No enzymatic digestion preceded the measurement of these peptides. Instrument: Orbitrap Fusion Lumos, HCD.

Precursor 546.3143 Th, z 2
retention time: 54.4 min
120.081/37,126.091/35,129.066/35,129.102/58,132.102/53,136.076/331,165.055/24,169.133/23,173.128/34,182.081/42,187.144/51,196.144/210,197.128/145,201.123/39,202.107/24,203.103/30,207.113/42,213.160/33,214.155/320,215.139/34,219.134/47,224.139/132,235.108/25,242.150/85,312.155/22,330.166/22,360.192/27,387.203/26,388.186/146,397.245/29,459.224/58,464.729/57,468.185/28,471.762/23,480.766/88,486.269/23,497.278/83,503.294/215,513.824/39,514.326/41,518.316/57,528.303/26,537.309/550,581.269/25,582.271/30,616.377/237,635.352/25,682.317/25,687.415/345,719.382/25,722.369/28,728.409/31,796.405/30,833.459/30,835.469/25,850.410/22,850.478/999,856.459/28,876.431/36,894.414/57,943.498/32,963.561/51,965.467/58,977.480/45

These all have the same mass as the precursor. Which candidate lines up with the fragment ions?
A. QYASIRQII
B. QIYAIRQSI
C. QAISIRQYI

Answer: B
How many b and y ions does each candidate match? 5 for A, 9 for B and 3 for C.

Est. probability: 0.99
Marked peaks: 132.10 (y1); 136.08 (imm Y); 201.12 (y2-H2O); 207.11 (internal-YA-CO); 214.16 (a2); 219.13 (y2); 224.14 (b2-H2O); 235.11 (internal-YA); 242.15 (b2); 330.17 (y3-NH3); 387.20 (b3-H2O); 388.19 (b3-NH3); 459.22 (b4-NH3); 471.76 (b8-H2O++); 480.77 (b8++); 486.27 (y4-NH3); 503.29 (y4); 537.31 (p-H2O++); 616.38 (y5); 687.42 (y6); 728.41 (b6-NH3); 833.46 (y7-NH3); 850.48 (y7); 856.46 (b7-NH3); 943.50 (b8-NH3); 963.56 (y8)